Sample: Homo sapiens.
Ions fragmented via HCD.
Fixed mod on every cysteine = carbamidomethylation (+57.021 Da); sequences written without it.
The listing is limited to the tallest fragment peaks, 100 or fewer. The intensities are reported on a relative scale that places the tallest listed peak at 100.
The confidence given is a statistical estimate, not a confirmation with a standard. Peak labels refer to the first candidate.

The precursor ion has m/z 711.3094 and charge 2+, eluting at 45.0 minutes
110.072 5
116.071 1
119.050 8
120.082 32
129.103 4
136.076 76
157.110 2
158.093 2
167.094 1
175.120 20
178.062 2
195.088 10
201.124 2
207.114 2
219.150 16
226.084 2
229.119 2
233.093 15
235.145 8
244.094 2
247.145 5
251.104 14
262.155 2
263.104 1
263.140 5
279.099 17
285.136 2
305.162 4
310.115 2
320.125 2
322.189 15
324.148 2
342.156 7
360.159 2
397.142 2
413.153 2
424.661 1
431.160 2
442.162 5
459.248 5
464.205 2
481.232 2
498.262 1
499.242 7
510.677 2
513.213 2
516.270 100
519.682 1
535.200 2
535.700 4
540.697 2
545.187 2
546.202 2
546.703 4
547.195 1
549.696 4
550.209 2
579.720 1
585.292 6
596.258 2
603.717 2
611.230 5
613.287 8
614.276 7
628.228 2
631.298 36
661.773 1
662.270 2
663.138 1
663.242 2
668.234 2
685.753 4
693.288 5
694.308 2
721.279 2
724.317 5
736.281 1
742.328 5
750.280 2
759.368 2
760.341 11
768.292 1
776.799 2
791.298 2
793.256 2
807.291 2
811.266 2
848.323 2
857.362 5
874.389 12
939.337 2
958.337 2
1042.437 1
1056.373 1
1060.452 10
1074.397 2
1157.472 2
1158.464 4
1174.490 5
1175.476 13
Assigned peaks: immonium H (110.072), immonium F (120.082), y1-H2O (157.110), y1-NH3 (158.093), int. GH-CO (167.094), y1 (175.120), int. GH (195.088), a2 (219.150), int. EN-H2O (226.084), int. EN (244.094), b2 (247.145), int. FD (263.104), int. HF (285.136), y2-NH3 (305.162), int. N[Deamidated]GH (310.115), int. FDG (320.125), y2 (322.189), int. GHF (342.156), y3 (459.248), y4-H2O (498.262), y4-NH3 (499.242), y4 (516.270), y5-NH3 (614.276), y5 (631.298), y11++ (661.773), y11++ 13C (662.270), y6-H2O (742.328), y6 (760.341), y7-NH3 (857.362), y7 (874.389), y9-H2O (1042.437), y9 (1060.452), y10-H2O (1157.472), y10 (1175.476)
Assignment: VFDGENEN[Deamidated]GHFR (confident)
Precursor neutral mass: 1420.604 Da